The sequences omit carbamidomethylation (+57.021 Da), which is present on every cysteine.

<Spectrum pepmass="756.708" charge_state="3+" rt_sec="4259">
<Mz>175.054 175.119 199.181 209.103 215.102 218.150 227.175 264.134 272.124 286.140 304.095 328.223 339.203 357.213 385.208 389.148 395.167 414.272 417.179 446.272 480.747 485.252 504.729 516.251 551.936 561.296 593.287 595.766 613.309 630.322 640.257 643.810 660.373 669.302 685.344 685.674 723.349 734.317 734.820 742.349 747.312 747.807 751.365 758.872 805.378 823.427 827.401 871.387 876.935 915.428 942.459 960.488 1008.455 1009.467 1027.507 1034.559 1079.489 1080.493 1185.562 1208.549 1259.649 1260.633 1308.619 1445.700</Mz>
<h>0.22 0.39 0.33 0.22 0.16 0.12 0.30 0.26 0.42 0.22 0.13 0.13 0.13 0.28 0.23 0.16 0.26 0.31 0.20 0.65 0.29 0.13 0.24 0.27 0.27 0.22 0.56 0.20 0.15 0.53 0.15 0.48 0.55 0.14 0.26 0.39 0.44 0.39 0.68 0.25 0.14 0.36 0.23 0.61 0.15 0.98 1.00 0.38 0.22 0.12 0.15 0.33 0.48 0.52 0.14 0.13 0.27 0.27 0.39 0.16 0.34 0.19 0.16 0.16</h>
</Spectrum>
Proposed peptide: VDGLMVHAGEPTTHYVDTAVR
How sure: 99%
Modified residues: none
Formula: C98H154N28O32S
Matched intensity: 49%
Bond coverage: 13 of 20
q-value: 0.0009
Source protein: 40S ribosomal protein S3 (NEMVEDRAFT_v1g158071, A7RFX1)
Organism: Nematostella vectensis
Cleavage: one end was not made by the enzyme
Assigned peaks: y1 = 175.119, y4 = 446.272, y5 = 561.296, y6 = 660.373, y8 = 960.488, y8++ = 480.747, y11 = 1259.649, y11++ = 630.322, y14++ = 758.872, y15++ = 827.401, y16++ = 876.935, y17++ = 942.459, y19++ = 1027.507, y19+++ = 685.344, b2 = 215.102, b3 = 272.124, b4 = 385.208, b5 = 516.251, b10 = 1009.467, b13 = 1308.619, b14 = 1445.700, b14++ = 723.349, a4 = 357.213, internal HA = 209.103, internal DGL = 286.140, internal HAGE = 395.167, internal DGLM = 417.179, y19+++ isotope = 685.674

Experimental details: Organism(s): Nematostella vectensis. Enzyme: trypsin. Recorded with HCD fragmentation (instrument: Q Exactive).